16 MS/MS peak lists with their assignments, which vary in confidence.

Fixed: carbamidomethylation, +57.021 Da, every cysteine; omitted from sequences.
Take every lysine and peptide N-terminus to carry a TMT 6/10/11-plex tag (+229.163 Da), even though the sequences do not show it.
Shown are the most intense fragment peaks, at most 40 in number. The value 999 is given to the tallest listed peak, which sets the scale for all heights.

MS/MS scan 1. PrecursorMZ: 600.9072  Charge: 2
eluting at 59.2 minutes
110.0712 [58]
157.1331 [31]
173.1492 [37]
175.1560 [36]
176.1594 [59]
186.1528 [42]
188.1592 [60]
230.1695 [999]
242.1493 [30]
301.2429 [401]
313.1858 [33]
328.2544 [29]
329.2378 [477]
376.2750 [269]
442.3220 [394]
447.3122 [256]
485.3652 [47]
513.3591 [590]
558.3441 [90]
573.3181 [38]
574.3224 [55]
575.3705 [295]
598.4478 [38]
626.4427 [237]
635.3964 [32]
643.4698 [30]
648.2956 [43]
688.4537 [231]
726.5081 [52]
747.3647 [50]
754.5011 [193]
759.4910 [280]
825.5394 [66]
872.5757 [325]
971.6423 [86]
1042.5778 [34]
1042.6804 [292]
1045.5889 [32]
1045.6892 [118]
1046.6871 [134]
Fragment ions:
230.1695  tag ion
242.1493  internal-IQ
301.2429  a1
313.1858  internal-AIQ
329.2378  b1
376.2750  y1
442.3220  b2
447.3122  y2
485.3652  a3
513.3591  b3
558.3441  y3-17
575.3705  y3
598.4478  a4
626.4427  b4
688.4537  y4
726.5081  a5
754.5011  b5
759.4910  y5
825.5394  b6
872.5757  y6
Candidate: VLAIQAK
Assignment confidence: 90%
Modified residues: only the fixed ones | Precursor error: -0.7 ppm | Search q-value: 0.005 | Residues the ladder does not order: none

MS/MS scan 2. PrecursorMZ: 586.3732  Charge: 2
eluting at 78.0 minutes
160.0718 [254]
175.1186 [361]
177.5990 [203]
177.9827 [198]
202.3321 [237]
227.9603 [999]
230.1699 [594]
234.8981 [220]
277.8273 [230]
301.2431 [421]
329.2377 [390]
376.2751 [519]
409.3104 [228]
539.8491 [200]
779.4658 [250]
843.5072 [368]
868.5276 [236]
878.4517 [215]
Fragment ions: -
Candidate: no confident match

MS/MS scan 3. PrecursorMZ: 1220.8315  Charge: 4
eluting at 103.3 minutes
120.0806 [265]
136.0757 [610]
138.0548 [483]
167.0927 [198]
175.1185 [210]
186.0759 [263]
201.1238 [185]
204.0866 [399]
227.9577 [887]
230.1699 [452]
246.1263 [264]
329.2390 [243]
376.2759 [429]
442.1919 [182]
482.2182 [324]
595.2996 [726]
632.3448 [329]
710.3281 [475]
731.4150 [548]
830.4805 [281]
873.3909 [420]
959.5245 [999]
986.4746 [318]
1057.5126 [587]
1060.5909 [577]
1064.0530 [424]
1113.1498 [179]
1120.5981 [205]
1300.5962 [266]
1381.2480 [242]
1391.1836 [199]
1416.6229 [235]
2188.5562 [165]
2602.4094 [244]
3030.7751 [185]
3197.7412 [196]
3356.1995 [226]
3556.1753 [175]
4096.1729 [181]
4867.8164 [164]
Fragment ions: -
Candidate: not identified

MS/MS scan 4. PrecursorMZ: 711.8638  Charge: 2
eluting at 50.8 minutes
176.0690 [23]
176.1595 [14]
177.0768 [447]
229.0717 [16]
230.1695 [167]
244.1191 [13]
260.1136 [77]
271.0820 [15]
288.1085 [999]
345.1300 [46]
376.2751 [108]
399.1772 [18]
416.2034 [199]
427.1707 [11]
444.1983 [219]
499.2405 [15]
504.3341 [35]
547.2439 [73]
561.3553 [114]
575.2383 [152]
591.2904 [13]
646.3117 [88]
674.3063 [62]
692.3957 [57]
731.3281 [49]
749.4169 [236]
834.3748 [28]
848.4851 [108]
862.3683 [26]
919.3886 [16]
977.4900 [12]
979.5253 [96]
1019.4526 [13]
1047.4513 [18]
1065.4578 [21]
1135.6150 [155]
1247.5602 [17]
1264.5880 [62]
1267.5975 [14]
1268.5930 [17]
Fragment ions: -
Candidate: none found

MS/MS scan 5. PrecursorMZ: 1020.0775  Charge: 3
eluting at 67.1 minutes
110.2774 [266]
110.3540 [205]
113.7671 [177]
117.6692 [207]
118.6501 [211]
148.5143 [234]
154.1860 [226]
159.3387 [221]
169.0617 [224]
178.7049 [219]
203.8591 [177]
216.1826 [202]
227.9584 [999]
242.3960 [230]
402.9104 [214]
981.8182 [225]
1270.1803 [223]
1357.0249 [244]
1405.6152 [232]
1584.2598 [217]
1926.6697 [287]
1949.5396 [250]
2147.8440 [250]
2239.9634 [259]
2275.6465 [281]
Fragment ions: -
Candidate: no confident match

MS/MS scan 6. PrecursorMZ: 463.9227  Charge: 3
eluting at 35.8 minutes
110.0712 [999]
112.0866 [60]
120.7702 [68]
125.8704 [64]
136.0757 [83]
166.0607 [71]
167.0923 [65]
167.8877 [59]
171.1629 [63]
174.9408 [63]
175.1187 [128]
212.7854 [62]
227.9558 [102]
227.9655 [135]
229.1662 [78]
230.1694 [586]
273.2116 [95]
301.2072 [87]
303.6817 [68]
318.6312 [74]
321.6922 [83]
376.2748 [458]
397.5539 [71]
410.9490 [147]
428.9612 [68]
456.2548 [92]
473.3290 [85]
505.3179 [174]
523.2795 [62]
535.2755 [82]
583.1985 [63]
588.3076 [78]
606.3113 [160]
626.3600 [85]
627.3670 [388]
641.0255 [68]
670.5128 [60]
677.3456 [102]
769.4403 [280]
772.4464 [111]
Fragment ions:
110.0712  immonium H
230.1694  tag ion
321.6922  y3^2+
376.2748  y1
505.3179  y2
535.2755  b3
606.3113  b4
677.3456  b5
Candidate: SSMAAAHEK
Assignment confidence: 85%
Modified residues: only the fixed ones | Precursor error: -1.8 ppm | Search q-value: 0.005 | Protein match: B4, isoform A (B4, Q9VJX3) | Residues the ladder does not order: S1-M3

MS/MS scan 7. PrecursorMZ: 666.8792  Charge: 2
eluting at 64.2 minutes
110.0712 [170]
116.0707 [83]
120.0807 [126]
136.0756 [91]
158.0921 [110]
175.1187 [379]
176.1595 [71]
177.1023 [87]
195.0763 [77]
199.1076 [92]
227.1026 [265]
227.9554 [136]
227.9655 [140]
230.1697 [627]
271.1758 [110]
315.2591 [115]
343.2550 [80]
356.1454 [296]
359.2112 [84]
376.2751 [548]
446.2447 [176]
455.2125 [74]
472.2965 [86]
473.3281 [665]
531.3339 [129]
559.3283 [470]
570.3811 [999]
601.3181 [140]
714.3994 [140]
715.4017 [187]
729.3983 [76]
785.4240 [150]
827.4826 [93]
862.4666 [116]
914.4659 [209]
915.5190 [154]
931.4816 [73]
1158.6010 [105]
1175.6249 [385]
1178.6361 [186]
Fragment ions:
158.0921  y1-17
175.1187  y1
230.1697  tag ion
271.1758  y2-17
315.2591  a1
343.2550  b1
472.2965  b2
714.3994  b4
827.4826  b5
Candidate: LENQISMLR
Assignment confidence: 85%
Modified residues: only the fixed ones | Precursor error: +0.3 ppm | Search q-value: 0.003 | Protein match: Rootletin, isoform D (Root, Q9VCD1) | Residues the ladder does not order: N3-Q4, S6-L8

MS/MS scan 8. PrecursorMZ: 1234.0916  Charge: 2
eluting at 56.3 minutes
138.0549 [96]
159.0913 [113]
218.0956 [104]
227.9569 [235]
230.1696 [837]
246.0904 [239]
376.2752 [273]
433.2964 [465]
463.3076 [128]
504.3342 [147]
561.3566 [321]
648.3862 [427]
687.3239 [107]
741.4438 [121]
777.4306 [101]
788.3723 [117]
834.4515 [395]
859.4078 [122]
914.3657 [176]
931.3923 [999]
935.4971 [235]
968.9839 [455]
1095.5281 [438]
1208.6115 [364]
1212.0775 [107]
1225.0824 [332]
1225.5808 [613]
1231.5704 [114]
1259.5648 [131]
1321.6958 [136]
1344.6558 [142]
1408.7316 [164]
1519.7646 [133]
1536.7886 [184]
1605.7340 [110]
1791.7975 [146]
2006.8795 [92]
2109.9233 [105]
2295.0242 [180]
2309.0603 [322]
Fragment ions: -
Candidate: unidentified

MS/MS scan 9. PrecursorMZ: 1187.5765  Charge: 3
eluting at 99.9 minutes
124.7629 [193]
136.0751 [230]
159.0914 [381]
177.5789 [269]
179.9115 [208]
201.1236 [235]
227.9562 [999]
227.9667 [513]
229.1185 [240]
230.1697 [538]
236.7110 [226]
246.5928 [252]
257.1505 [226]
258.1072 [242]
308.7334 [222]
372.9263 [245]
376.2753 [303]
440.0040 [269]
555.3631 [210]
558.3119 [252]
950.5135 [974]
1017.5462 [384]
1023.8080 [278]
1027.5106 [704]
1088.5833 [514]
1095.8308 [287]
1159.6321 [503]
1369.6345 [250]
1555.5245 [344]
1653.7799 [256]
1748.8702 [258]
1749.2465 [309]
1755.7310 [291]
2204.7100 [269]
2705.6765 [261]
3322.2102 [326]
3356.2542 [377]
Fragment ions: -
Candidate: no confident match

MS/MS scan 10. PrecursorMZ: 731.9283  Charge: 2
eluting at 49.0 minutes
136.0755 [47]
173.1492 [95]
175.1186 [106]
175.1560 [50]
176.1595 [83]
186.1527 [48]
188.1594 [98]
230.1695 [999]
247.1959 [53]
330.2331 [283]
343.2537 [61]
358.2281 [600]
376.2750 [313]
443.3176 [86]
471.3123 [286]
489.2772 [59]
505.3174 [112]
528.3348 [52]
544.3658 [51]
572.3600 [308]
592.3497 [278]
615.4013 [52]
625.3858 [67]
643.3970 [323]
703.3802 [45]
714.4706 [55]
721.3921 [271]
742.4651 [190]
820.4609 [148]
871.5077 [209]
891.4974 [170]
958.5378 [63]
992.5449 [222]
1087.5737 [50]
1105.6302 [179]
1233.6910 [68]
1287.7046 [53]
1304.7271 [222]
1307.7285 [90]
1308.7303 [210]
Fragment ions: -
Candidate: not identified

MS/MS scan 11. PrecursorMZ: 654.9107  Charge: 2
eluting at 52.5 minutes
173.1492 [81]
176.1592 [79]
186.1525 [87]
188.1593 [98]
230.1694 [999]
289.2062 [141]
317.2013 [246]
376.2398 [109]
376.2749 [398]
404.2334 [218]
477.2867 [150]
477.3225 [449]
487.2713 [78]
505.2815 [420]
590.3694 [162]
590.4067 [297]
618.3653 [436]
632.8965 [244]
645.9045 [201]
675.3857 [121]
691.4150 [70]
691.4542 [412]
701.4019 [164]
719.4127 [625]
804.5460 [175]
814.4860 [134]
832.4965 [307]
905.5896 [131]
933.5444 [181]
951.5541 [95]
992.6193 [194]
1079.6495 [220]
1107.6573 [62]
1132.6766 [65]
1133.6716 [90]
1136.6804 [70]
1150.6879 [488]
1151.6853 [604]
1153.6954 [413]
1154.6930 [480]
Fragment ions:
230.1694  tag ion
376.2749  y1
477.3225  y2
590.3694  a4
590.4067  y3
618.3653  b4
645.9045  precursor-18^2+
691.4150  a5
691.4542  y4
701.4019  b5-18
719.4127  b5
814.4860  b6-18
832.4965  b6
933.5444  b7
Candidate: LSTSTLTK
Assignment confidence: 30%
Runners-up: SLTSTLTK [30%]

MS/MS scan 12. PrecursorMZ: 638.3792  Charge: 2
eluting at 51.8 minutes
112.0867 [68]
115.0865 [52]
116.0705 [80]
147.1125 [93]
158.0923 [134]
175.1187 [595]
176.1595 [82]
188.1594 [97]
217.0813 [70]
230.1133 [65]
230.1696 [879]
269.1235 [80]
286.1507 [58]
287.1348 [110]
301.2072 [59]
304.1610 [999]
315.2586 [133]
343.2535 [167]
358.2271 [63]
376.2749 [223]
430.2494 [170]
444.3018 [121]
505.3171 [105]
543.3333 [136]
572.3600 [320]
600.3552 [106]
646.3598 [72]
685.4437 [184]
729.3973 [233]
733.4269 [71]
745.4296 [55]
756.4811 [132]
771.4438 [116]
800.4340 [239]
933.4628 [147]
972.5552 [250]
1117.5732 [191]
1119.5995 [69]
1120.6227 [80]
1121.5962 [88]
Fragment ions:
230.1696  tag ion
301.2072  b1
376.2749  y1
430.2494  b2
505.3171  y2
543.3333  b3
733.4269  y4
771.4438  b5
Candidate: AEIIDEK
Assignment confidence: 80%

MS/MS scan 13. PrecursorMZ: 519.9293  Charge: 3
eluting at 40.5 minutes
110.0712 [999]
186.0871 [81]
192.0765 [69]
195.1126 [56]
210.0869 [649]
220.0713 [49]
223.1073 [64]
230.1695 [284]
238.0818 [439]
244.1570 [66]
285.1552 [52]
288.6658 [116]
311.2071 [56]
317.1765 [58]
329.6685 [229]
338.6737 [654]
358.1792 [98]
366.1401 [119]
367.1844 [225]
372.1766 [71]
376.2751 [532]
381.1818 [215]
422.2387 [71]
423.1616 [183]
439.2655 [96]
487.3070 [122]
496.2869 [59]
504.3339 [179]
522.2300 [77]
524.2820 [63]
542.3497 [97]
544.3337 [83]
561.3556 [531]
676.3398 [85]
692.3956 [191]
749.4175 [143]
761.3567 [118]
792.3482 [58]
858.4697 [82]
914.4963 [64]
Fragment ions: -
Candidate: not identified

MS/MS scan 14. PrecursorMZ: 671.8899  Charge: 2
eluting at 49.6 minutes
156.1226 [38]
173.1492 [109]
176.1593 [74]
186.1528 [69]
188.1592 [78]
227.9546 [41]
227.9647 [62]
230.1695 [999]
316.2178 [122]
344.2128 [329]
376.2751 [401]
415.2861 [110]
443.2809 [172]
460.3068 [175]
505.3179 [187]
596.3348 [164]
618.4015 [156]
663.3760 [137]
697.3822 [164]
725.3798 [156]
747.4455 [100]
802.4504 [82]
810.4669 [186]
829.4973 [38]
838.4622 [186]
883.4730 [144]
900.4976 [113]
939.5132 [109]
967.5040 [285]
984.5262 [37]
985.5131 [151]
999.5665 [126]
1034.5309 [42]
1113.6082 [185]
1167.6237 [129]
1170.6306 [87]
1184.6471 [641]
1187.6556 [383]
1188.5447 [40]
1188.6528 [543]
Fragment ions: -
Candidate: unknown

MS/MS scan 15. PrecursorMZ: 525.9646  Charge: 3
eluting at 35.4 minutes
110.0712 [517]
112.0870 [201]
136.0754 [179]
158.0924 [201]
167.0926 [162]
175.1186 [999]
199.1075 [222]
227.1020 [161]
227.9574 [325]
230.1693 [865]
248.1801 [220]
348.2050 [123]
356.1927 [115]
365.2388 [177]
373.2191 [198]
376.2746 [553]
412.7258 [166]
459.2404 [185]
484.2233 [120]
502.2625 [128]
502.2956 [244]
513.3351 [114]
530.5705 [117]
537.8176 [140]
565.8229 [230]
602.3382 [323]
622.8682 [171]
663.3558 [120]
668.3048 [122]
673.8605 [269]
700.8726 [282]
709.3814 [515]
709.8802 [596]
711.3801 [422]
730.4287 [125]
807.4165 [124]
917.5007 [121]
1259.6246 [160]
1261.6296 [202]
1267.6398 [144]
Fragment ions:
112.0870  immonium R-17
158.0924  y1-17
175.1186  y1
230.1693  tag ion
502.2956  b5^2+
565.8229  y8^2+
Candidate: TDAEKPTAER
Assignment confidence: 50%

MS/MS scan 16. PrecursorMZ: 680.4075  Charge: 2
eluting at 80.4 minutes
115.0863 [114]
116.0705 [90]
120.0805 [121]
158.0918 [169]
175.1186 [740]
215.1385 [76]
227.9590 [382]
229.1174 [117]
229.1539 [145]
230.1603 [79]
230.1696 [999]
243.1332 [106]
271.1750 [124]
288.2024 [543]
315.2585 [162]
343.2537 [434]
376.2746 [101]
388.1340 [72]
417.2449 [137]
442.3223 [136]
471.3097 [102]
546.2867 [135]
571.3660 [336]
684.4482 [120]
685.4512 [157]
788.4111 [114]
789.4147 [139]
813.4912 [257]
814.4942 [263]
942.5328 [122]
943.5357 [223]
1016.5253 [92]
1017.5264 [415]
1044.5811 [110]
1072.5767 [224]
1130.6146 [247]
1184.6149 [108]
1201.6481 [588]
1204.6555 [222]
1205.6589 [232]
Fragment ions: -
Candidate: no reliable match

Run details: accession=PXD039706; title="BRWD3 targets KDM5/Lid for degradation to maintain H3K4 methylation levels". The sample analysed here came from Drosophila melanogaster. 18-24 h embryos lysed in NP40 buffer; anti-HA magnetic bead IP; methanol/chloroform precipitation, trypsin digestion, TMT10plex labelling, pooled; MudPIT (C18/SCX) nanoLC-MS/MS with data-dependent HCD on Orbitrap. The sample: material: embryos; time: 18-24 h after egg laying; extract: anti-HA immunoprecipitation; mixed conditions: BRWD3-HA IP and Oregon-R control IP, 3 replicates each. The protein sample was treated with trypsin for digestion. The instrument in this experiment was Orbitrap Fusion; ions were fragmented by HCD.